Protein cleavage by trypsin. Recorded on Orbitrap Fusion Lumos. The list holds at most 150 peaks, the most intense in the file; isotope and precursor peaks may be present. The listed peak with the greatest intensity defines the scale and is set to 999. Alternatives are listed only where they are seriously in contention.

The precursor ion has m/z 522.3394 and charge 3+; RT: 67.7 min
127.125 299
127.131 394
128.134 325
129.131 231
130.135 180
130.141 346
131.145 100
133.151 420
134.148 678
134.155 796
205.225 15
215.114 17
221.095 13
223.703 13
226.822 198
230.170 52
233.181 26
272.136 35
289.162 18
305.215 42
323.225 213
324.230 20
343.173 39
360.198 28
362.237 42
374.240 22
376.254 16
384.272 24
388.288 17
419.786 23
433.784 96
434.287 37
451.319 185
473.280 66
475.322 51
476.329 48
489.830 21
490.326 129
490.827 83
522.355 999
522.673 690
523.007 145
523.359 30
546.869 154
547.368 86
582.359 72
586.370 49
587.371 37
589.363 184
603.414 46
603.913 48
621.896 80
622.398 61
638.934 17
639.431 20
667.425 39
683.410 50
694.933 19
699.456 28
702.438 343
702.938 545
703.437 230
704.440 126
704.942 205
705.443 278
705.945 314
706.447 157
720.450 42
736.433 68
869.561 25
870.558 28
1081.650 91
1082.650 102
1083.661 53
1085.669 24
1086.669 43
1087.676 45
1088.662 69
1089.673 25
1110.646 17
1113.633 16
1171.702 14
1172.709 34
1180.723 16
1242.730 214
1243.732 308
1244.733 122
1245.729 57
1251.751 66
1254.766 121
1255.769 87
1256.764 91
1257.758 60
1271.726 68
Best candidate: (+304.21)-LK(+304.21)Q(+0.98)ILANR
ID confidence: tentative
Precursor neutral mass: 1563.996 Da
Peak assignments:
reporter: 127.125
reporter: 127.131
reporter: 128.134
reporter: 129.131
reporter: 130.135
reporter: 130.141
reporter: 131.145
reporter: 133.151
reporter: 134.148
reporter: 134.155
y2-NH3: 272.136
y2: 289.162
whole tag: 305.215
y3-NH3: 343.173
y3: 360.198
y4: 473.280
b3++: 490.326
b3++ 13C: 490.827
b4++: 546.869
b4++ 13C: 547.368
y5: 586.370
y5 13C: 587.371
b5++: 603.414
b5++ 13C: 603.913
b6++: 638.934
b6++ 13C: 639.431